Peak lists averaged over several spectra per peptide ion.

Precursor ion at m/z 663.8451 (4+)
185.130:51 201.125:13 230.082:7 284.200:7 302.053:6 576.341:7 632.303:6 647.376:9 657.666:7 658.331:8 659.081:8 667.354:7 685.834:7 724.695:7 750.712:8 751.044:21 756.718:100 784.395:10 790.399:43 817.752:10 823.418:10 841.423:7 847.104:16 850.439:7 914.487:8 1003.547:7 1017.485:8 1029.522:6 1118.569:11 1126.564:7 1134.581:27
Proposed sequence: IAVTPNNDKAASHSKDENLATNTIK [0.90]
Intensity explained: 74%; Backbone bonds with an ion: 11 of 24
Identified fragments:
185.130 51 b2
201.125 13 int(VT)
230.082 7 int(ND)
284.200 7 b3
302.053 6 ?
576.341 7 y5
632.303 6 ?
647.376 9 y6
657.666 7 ?
658.331 8 ?
659.081 8 ?
667.354 7 y12++
685.834 7 ?
724.695 7 ?
750.712 8 ?
751.044 21 ?
756.718 100 y21+++
784.395 10 ?
790.399 43 y22+++
817.752 10 ?
823.418 10 y23+++
841.423 7 y16-H2O++
847.104 16 y24+++
850.439 7 y16++
914.487 8 y17++
1003.547 7 y9
1017.485 8 ?
1029.522 6 ?
1118.569 11 y10
1126.564 7 ?
1134.581 27 y21++

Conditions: The sample was taken from Escherichia coli. Precursors were fragmented using HCD.